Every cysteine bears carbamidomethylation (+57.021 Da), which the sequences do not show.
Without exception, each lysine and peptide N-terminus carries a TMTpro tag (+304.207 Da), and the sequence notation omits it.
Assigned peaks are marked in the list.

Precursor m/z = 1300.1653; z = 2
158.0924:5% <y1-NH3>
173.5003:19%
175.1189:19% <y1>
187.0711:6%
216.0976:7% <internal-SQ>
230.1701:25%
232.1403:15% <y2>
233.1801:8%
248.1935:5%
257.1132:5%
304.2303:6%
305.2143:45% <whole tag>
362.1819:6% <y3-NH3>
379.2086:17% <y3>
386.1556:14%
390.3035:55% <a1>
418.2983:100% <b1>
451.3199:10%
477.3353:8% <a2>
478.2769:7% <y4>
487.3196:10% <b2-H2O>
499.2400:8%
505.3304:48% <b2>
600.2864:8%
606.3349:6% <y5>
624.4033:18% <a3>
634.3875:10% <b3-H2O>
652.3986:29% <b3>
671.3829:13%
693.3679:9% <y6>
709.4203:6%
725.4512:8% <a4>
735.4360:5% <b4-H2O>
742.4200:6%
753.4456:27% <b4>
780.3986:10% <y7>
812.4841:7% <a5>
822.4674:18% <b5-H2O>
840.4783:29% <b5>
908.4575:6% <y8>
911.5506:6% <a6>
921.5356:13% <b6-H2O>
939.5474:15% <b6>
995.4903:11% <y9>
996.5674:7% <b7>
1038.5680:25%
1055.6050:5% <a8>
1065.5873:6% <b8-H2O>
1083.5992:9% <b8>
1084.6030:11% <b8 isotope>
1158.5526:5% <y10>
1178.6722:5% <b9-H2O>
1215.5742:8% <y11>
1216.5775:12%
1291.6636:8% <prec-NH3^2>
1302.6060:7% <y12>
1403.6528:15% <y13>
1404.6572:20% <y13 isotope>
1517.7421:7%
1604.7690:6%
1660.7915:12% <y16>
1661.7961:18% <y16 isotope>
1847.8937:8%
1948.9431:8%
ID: LSFTSVGSITSGYSQSSQVFGR 0.99
Mods: only the fixed ones | Elemental formula: C108[13C]7H180N28[15N]2O38 | Error: -3.5 ppm | Explained intensity: 77% | Cleavages seen: 21 of 21 | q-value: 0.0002 | Protein: Neurofilament light polypeptide (Nefl, P19527) | Location: 401-422 | Protein's organism: Rattus norvegicus | Observed mass: 2598.316 Da | Stretches of unproven order: none

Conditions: Origin (species): Rattus norvegicus. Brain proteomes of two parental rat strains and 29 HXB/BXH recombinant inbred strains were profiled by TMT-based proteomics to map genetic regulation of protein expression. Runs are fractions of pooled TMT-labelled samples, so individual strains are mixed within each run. Recorded for this sample: material: whole brain. Digestion was done with trypsin. Which instrument and fragmentation? Orbitrap Fusion and HCD.